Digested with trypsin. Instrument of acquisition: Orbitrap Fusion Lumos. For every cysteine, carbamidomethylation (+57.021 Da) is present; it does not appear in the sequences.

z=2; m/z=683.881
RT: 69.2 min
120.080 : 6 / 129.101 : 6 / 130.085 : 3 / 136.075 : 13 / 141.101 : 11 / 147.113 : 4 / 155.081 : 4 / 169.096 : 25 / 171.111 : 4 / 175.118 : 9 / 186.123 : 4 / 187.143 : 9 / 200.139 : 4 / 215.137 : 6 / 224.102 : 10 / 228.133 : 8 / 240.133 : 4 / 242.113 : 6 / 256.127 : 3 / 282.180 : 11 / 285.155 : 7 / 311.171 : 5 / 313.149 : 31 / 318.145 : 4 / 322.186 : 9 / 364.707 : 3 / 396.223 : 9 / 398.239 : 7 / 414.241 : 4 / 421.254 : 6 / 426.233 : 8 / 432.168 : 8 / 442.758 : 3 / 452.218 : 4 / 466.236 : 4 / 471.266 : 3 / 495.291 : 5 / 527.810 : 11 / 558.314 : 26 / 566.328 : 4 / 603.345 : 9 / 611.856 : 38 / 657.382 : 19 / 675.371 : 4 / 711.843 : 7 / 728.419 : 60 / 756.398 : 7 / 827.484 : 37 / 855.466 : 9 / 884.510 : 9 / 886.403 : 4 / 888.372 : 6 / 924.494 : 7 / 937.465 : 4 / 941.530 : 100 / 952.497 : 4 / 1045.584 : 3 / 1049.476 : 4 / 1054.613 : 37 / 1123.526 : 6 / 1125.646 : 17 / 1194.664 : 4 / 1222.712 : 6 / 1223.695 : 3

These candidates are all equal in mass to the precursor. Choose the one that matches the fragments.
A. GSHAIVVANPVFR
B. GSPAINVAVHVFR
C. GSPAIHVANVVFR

B.

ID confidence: secure, 99%
Peaks accounted for:
ion	m/z
y1	175.118
y2	322.186
y3	421.254
y4	558.314
y5	657.382
y6	728.419
y6++	364.707
y7	827.484
y7++	414.241
y8	941.530
y8++	471.266
y9	1054.613
y9++	527.810
y10	1125.646
y11	1222.712
y11++	611.856
b3	242.113
b4	313.149
b5	426.233
b11	1045.584
y8-NH3	924.494
y11-NH3++	603.345
b3-H2O	224.102
a4	285.155
a5	398.239
p-NH3++	675.371
int PA-CO	141.101
int PA	169.096
int VA	171.111
int IN-CO	200.139
int IN	228.133
int SPA	256.127
int PAI	282.180
int PAIN	396.223
int PAINV	495.291
int PAINVA	566.328
imm. F	120.080